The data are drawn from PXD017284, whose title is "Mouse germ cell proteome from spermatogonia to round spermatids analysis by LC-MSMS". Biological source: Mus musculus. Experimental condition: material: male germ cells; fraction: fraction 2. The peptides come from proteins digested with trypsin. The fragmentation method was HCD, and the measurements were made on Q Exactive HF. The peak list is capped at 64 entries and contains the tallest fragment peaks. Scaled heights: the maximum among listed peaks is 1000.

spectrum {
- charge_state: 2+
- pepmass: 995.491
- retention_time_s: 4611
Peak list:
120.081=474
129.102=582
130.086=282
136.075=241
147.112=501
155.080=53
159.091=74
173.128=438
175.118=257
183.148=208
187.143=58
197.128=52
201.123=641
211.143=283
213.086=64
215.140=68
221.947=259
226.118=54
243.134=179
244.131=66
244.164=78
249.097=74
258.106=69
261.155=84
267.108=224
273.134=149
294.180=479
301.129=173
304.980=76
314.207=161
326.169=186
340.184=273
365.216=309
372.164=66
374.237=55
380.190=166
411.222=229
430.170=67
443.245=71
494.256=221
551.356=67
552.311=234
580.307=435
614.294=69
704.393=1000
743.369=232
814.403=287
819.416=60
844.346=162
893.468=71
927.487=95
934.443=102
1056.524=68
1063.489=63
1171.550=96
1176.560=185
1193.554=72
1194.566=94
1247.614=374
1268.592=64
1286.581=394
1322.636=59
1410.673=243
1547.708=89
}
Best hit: TVLEHYALEDDPLEAFK
Chance of being right: 99%
Modifications: none
Formula: C91H136N20O30
Calculated monoisotopic mass: 1988.9731 Da
Share of listed intensity explained: 86%
Backbone bonds with an ion: 14 of 16
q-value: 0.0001
Species: Mus musculus
Observed mass: 1988.967 Da
Residues the ladder does not order: T1-V2, P12-L13
Identified fragments:
  704.393 y6
  201.123 b2
  129.102 y1-H2O
  147.112 y1
  294.180 y2
  120.081 imm. F
  173.128 a2
  580.307 b5
  1286.581 b11
  1247.614 y11
  365.216 y3
  814.403 b7
  211.143 internal-PL
  130.086 y1-NH3
  340.184 internal-PLE
  1410.673 y12
  136.075 imm. Y
  552.311 a5
  743.369 b6
  411.222 internal-PLEA
  267.108 internal-EH
  494.256 y4
  183.148 internal-PL-CO
  326.169 internal-DPL
  1176.560 y10
  243.134 internal-LE
  301.129 internal-HY
  380.190 internal-LEH
  314.207 b3
  273.134 internal-HY-CO
  934.443 y8
  1171.550 b10
  927.487 b8
  1547.708 y13
  249.097 internal-EH-H2O
  443.245 b4
  215.140 internal-LE-CO
  1056.524 b9
  430.170 internal-EHY
  372.164 internal-HYA
  213.086 internal-DP
  1268.592 b11-H2O
  1063.489 y9
  819.416 y7